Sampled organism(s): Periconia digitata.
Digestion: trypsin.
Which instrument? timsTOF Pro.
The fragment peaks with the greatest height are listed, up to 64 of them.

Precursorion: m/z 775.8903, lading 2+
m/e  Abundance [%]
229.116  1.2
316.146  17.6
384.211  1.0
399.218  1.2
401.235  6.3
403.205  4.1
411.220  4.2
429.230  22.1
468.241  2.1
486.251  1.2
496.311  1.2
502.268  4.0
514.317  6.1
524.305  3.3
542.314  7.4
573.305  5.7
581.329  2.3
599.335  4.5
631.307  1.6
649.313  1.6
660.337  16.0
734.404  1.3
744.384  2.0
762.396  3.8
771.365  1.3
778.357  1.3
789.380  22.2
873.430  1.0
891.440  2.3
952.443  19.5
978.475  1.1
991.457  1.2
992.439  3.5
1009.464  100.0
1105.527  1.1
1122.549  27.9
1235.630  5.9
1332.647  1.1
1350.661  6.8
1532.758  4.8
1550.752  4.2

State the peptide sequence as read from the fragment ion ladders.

The precursor, m/z 775.8903 with charge state 2+, has neutral mass 1549.766 Da.

Take water plus a proton (19.018) as the start and read the y series from the C-terminus:
y? 403.205: +384.187 = a gap (residues unknown)
y? 502.268: +99.063 = V
y? 573.305: +71.037 = A
y? 660.337: +87.032 = S
y? 789.380: +129.043 = E
y? 952.443: +163.063 = Y
y? 1009.464: +57.021 = G
y? 1122.549: +113.085 = L/I
y? 1235.630: +113.081 = L/I
y? 1350.661: +115.031 = D
Gap from the last y ion to MH+: 200.11 = a gap that fits L/I + S, or T + V (order open)

Starting from a proton (1.007), the b series reads from the N-terminus:
b? 316.146: +315.139 = a gap that fits E + W (order open)
b? 429.230: +113.084 = L/I
b? 542.314: +113.084 = L/I
b? 599.335: +57.021 = G
b? 762.396: +163.061 = Y
b? 891.440: +129.044 = E
b? 978.475: +87.035 = S

Result: [200.11]DLLGYESAV[384.187], incomplete where a mass is shown. L is written for L/I.

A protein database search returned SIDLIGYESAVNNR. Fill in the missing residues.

200.11 = SI (calculated 200.116)
384.187 = NNR (calculated 384.187)
Peptide mass: 1549.774 Da (calculated).

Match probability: 0.99
Peaks accounted for: 403.205 (y3), 502.268 (y4), 573.305 (y5), 660.337 (y6), 789.380 (y7), 952.443 (y8), 1009.464 (y9), 1122.549 (y10), 1235.630 (y11), 1350.661 (y12), 316.146 (b3), 429.230 (b4), 542.314 (b5), 599.335 (b6), 762.396 (b7), 891.440 (b8), 978.475 (b9), 771.365 (y7-H2O), 991.457 (y9-H2O), 992.439 (y9-NH3), 1105.527 (y10-NH3), 1332.647 (y12-H2O), 411.220 (b4-H2O), 524.305 (b5-H2O), 581.329 (b6-H2O), 744.384 (b7-H2O), 873.430 (b8-H2O), 401.235 (a4), 514.317 (a5), 734.404 (a7), 229.116 (int ID), 399.218 (int DLIG)